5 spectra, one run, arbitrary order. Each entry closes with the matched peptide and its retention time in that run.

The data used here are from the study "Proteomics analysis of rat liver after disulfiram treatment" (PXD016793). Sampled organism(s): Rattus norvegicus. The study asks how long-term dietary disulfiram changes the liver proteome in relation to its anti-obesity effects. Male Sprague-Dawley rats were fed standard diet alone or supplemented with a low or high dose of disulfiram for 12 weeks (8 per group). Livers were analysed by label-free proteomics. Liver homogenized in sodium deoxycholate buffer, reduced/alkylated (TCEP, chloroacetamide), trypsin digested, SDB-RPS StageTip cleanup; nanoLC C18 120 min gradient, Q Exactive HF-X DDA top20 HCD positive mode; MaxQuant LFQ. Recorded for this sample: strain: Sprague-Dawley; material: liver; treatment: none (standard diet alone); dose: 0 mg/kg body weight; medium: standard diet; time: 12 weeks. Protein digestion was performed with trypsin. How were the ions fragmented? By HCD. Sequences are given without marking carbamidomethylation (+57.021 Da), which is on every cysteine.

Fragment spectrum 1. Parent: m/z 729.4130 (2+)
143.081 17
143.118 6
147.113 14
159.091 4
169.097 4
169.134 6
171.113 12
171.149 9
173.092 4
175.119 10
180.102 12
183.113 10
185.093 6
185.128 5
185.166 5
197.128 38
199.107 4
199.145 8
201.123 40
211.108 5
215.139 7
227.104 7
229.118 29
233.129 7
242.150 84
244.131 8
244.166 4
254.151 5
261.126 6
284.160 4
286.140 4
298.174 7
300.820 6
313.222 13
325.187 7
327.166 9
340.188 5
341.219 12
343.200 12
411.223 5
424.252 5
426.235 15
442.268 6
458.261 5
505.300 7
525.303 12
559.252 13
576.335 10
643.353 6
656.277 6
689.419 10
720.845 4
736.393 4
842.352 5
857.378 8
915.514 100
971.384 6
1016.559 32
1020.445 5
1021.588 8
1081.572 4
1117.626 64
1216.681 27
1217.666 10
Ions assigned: 147.113 is y1 +K; 505.300 is y5; 576.335 is y6 +A; 689.419 is y7 +I; 915.514 is y9 +PE; 458.261 is y9^2; 1016.559 is y10 +T; 1216.681 is y12 +VT; 143.081 is b2 +AA; 242.150 is b3 +V; 341.219 is b4 +V; 442.268 is b5 +T; 201.123 is y2-17; 313.222 is y3-18; 424.252 is b5-18; 525.303 is b6-18; 143.118 is internal AV-28; 171.113 is internal AV; 171.149 is internal VV-28; 185.128 is internal IA; 199.107 is internal TP; 199.145 is internal VV; 227.104 is internal PE; 340.188 is internal PEI; 411.223 is internal PEIA
Matches: {"AAVVTTPEIASSLAK": "confident"}
RT (min): 96.9

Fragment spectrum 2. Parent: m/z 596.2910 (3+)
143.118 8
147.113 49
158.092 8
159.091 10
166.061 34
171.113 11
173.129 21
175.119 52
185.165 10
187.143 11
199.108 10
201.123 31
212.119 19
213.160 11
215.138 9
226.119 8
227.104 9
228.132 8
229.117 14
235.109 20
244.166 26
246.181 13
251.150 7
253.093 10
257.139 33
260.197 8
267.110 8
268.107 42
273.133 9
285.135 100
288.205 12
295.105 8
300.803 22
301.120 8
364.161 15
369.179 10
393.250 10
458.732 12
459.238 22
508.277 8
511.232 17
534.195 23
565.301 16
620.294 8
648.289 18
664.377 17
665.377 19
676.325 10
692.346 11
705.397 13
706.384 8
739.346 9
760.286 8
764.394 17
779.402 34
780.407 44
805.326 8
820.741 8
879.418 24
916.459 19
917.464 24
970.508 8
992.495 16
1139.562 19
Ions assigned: 147.113 is y1 +K; 246.181 is y2 +V; 393.250 is y3 +F; 508.277 is y4 +N[+0.9840]; 565.301 is y5 +G; 764.394 is y7 +AQ; 879.418 is y8 +D; 992.495 is y9 +L; 1139.562 is y10 +F; 285.135 is b2 +FH; 511.232 is b4 +PE; 648.289 is b5 +H; 676.325 is y6-17; 257.139 is a2; 620.294 is a5; 364.161 is internal HPE; 739.346 is internal PEHFLD
Matches: {"FHPEHFLDAQGN[+0.9840]FVK": "confident"}
RT (min): 91.9

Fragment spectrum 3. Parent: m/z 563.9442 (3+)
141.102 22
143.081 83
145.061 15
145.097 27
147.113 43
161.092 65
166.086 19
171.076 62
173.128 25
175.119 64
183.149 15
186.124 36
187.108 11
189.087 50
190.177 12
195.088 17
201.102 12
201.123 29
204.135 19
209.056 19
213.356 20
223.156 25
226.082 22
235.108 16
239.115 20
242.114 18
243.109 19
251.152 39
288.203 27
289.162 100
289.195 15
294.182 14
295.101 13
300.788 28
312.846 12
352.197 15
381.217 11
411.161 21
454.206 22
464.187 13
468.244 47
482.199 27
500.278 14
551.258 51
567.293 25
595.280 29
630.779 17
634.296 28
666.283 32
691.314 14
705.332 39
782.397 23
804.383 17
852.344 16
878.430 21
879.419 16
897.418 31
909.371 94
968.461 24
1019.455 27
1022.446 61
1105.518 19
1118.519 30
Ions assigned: 147.113 is y1 +K; 294.182 is y2 +F; 381.217 is y3 +S; 468.244 is y4 +S; 782.397 is y7 +NTV; 897.418 is y8 +N[+0.9840]; 968.461 is y9 +A; 1105.518 is y10 +H; 243.109 is b2 +NQ; 1022.446 is b9; 879.419 is y8-18; 595.280 is y11-17^2; 226.082 is b2-17; 567.293 is b5-18; 705.332 is b6-17; 352.197 is internal ITH
Matches: {"NQQITHAN[+0.9840]NTVSSFK": "fairly confident", "NQQITHANN[+0.9840]TVSSFK": "doubtful"}
Too few site-determining ions to place the modification firmly.
RT (min): 52.0

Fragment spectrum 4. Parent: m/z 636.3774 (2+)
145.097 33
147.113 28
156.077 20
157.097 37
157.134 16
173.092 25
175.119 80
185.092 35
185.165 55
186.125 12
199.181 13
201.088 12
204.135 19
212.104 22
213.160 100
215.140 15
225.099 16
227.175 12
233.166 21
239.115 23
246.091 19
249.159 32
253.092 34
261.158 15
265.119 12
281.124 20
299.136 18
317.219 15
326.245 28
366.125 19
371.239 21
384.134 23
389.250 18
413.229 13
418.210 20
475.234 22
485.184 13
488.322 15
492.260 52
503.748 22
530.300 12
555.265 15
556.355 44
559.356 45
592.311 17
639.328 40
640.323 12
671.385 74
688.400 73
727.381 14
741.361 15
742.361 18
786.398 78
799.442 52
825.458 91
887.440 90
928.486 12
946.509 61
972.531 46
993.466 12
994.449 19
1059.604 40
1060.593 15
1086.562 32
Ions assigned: 175.119 is y1 +R; 371.239 is y3 +PV; 556.355 is y5 +GK; 671.385 is y6 +N[+0.9840]; 799.442 is y7 +Q; 946.509 is y8 +F; 1059.604 is y9 +L; 530.300 is y9^2; 213.160 is b2 +VL; 326.245 is b3 +L; 185.165 is a2
Matches: {"VLLFQN[+0.9840]GKPVR": "confident"}
RT (min): 79.9

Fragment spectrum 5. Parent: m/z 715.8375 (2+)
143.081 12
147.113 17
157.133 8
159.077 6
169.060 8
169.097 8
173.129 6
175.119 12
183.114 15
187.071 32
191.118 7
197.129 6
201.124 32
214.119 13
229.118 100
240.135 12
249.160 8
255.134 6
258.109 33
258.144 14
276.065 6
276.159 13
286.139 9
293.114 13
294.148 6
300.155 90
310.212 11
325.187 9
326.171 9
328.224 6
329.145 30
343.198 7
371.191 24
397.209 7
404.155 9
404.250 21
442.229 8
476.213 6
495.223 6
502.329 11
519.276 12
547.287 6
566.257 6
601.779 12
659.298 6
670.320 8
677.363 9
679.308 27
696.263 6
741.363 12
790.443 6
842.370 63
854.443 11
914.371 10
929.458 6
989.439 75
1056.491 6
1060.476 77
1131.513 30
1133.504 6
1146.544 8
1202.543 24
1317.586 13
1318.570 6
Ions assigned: 147.113 is y1 +K; 404.250 is y3 +KE; 519.276 is y4 +D; 679.308 is y5 +C; 842.370 is y6 +Y; 989.439 is y7 +F; 495.223 is y7^2; 1060.476 is y8 +A; 1131.513 is y9 +A; 566.257 is y9^2; 1202.543 is y10 +A; 601.779 is y10^2; 1317.586 is y11 +D; 659.298 is y11^2; 229.118 is b2 +LD; 300.155 is b3 +A; 371.191 is b4 +A; 442.229 is b5 +A; 258.144 is y2-18; 201.124 is a2; 343.198 is a4; 143.081 is internal AA; 159.077 is internal DA-28; 187.071 is internal DA; 214.119 is internal AAA; 258.109 is internal DAA; 276.065 is internal CD; 329.145 is internal DAAA
Matches: {"LDAAAFYCDKEK": "confident"}
RT (min): 94.5